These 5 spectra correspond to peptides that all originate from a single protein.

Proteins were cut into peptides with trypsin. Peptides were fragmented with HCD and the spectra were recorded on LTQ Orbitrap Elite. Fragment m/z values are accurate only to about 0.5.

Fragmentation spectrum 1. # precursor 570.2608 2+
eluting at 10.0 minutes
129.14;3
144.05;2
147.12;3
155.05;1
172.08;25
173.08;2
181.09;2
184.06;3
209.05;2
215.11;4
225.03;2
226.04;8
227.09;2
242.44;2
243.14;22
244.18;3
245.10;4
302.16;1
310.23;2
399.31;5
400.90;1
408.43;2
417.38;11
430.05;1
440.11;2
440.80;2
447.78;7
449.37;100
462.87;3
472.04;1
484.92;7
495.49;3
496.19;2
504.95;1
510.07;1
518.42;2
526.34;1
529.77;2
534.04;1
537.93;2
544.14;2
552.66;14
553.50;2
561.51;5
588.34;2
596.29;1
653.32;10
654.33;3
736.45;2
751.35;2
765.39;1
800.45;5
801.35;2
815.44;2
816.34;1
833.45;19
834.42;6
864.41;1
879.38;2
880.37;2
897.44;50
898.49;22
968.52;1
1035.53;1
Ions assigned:
y(1)-H2O	129.14
y(1)	147.12
b(2)	172.08
a(3)	215.11
b(3)-H2O	225.03
b(3)-NH3	226.04
b(3)	243.14
y(2)	310.23
y(8)^2	449.37
y(9)^2	484.92
precursor-H2O^2	561.51
y(6)	653.32
y(6) isotope	654.33
y(7)	800.45
y(7) isotope	801.35
y(8)	897.44
y(8) isotope	898.49
Interpretation: NGAPM[+15.9949]GTGQYK (prob. 99%)

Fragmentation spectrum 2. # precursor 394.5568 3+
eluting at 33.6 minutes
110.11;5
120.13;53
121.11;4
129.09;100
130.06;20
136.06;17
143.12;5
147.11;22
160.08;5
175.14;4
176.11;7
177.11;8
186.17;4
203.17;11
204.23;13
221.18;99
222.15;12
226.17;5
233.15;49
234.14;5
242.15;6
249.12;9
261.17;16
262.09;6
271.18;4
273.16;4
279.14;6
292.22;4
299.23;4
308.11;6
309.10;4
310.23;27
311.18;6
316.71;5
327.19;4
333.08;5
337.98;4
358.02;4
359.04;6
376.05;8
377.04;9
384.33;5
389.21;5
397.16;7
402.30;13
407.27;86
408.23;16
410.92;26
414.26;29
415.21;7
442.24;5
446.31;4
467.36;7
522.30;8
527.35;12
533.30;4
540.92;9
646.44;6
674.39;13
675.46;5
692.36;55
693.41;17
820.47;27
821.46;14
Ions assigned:
Imm-F	120.13
y(1)-H2O	129.09
Imm-Y	136.06
y(1)	147.11
y(3)^2	204.23
a(2)	221.18
b(2)	249.12
y(2)-H2O	292.22
y(2)	310.23
y(3)	407.27
y(3) isotope	408.23
y(7)^2	410.92
y(8)^2	467.36
y(4)	522.30
y(9)^2	540.92
y(6)-H2O	674.39
y(6)-H2O isotope	675.46
y(6)	692.36
y(6) isotope	693.41
y(7)	820.47
y(7) isotope	821.46
Interpretation: TFIKGLDPYK (prob. 99%)

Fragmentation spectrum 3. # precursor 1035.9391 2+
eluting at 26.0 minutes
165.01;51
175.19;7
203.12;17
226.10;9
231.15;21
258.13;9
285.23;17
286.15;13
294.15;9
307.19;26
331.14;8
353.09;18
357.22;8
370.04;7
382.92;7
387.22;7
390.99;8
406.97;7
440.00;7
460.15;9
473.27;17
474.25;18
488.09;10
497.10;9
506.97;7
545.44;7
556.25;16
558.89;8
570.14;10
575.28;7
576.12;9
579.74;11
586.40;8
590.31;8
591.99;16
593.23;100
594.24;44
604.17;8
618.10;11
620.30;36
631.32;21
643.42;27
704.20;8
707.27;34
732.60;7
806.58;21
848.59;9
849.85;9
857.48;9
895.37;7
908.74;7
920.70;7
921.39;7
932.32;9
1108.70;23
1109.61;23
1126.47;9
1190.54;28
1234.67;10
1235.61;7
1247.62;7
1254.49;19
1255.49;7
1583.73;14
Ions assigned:
a(2)	203.12
b(2)	231.15
y(2)	294.15
a(4)	331.14
a(5)	460.15
y(5)	620.30
b(7)	704.20
y(6)	707.27
y(7)	806.58
y(8)	921.39
b(9)	932.32
b(12)-H2O	1247.62
y(11)	1254.49
y(11) isotope	1255.49
y(14)	1583.73
Interpretation: VMAGETDIDM[+15.9949]ADVSPDNM[+15.9949]K (prob. 99%)

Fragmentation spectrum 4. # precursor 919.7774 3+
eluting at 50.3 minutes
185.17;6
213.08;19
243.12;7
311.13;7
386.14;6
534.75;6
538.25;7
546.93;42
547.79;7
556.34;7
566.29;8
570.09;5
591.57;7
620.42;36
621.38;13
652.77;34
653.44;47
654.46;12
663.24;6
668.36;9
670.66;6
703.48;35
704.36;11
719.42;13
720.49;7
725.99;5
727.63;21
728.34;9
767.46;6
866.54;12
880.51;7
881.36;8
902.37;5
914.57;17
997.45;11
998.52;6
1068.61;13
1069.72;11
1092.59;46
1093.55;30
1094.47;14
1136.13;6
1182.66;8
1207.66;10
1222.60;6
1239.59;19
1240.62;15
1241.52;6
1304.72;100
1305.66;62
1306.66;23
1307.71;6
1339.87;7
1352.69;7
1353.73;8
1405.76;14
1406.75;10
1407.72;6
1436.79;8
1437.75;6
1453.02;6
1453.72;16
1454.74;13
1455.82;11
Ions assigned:
b(4)^2	243.12
b(9)^2	534.75
y(10)^2	546.93
b(5)	556.34
y(5)	566.29
b(11)^2	620.42
y(12)^2	652.77
y(13)^2	703.48
b(6)	719.42
b(6) isotope	720.49
b(13)^2	727.63
b(7)	866.54
y(8)	880.51
b(8)	997.45
b(8) isotope	998.52
b(9)	1068.61
b(9) isotope	1069.72
y(10)	1092.59
y(10) isotope	1093.55
b(10)	1182.66
y(11)	1207.66
b(11)-NH3	1222.60
b(11)	1239.59
b(11) isotope	1240.62
y(12)	1304.72
y(12) isotope	1305.66
b(12)	1352.69
y(13)	1405.76
y(13) isotope	1406.75
b(13)-NH3	1436.79
b(13)-NH3 isotope	1437.75
b(13)	1453.72
b(13) isotope	1454.74
Interpretation: KQLDAYFMANGLTPDPDNSLANAYK (prob. 98%)

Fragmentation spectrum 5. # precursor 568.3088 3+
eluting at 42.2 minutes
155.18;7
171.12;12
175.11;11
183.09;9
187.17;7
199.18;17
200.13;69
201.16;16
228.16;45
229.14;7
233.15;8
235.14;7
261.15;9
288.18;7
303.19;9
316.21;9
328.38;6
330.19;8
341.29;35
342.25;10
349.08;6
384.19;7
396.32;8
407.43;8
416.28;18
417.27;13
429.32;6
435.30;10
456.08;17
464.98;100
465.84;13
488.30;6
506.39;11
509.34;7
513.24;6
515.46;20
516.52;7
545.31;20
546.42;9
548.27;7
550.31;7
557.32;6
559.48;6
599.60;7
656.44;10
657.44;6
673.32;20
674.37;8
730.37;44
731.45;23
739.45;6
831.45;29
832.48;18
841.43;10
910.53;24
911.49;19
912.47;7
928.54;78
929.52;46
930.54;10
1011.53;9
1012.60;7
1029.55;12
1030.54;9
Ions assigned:
y(1)	175.11
a(2)	200.13
b(2)	228.16
y(2)	303.19
b(3)	341.29
y(3)	416.28
y(8)^2	464.98
b(4)	488.30
y(9)-H2O^2	506.39
y(9)^2	515.46
y(4)	545.31
y(4) isotope	546.42
b(5)-H2O	557.32
b(6)-H2O or y(5)-NH3	656.44
y(5)	673.32
y(6)	730.37
y(6) isotope	731.45
y(7)	831.45
y(7) isotope	832.48
y(8)-H2O	910.53
y(8)	928.54
y(8) isotope	929.52
y(9)-H2O	1011.53
y(9)	1029.55
Interpretation: NLIFSVTPTGQELQR (prob. 99%)

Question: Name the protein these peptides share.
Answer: Extracellular solute-binding protein family 5 (Ccel_1768, B8I2X6, Ruminiclostridium cellulolyticum).

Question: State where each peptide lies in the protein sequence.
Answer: TFIKGLDPYK (173-182), NGAPMGTGQYK (241-251), NLIFSVTPTGQELQR (278-292), VMAGETDIDMADVSPDNMK (293-311), KQLDAYFMANGLTPDPDNSLANAYK (469-493).

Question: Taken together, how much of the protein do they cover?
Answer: Residues covered: 80; residues in the protein: 579; coverage: 14%.